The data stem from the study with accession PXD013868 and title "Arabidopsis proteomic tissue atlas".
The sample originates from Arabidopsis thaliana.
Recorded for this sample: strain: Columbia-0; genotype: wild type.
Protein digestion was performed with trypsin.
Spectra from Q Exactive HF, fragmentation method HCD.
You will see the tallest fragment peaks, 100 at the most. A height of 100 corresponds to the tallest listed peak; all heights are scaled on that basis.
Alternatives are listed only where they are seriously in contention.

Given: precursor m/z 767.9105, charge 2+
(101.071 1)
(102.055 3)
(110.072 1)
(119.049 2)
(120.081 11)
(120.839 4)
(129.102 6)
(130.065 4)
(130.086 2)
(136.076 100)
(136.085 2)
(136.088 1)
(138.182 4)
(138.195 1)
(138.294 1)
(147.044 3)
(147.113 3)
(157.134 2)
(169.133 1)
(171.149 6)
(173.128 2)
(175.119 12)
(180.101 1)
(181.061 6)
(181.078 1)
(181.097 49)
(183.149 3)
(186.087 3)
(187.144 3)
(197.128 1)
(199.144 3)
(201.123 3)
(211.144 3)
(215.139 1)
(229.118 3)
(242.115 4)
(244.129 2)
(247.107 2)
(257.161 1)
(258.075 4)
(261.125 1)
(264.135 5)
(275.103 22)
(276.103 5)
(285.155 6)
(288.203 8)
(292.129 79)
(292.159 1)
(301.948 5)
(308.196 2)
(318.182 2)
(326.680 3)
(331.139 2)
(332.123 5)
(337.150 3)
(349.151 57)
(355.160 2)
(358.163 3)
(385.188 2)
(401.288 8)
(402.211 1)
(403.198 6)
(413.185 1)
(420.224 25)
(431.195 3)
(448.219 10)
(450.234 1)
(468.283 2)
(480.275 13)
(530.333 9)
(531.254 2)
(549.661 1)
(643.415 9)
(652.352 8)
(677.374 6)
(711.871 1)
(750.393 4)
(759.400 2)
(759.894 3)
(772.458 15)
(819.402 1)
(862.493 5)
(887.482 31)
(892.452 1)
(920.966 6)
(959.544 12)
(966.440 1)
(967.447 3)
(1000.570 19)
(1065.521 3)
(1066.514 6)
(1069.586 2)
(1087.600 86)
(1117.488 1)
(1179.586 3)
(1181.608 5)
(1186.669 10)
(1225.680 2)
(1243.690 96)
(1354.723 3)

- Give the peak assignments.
  y1 +R = 175.119, y2 +L = 288.203, y3 +I = 401.288, y4 +E = 530.333, y5 +L = 643.415, y6 +E = 772.458, y7 +D = 887.482, y8 +L = 1000.570, y9 +S = 1087.600, y10 +V = 1186.669, y11 +G = 1243.690, b2 +YQ = 292.129, b3 +G = 349.151, b4 +V = 448.219, y9-H2O = 1069.586, y11-H2O = 1225.680, y12-NH3 = 1354.723, y12-H2O++ = 677.374, b2-NH3 = 275.103, b3-H2O = 331.139, b3-NH3 = 332.123, b4-NH3 = 431.195, a2 = 264.135, a4 = 420.224, parent-NH3++ = 759.400, int. SL-CO = 173.128, int. QG = 186.087, int. SL = 201.123, int. LD = 229.118, int. GVS = 244.129, int. QGV = 285.155, int. LDE = 358.163, immonium Q = 101.071, immonium E = 102.055, immonium Y = 136.076

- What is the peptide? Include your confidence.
  YQGVSLDELEILR 0.99

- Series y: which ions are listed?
  y1, y2, y3, y4, y5, y6, y7, y8, y9, y10 and y11.

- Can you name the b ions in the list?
  b2, b3 and b4.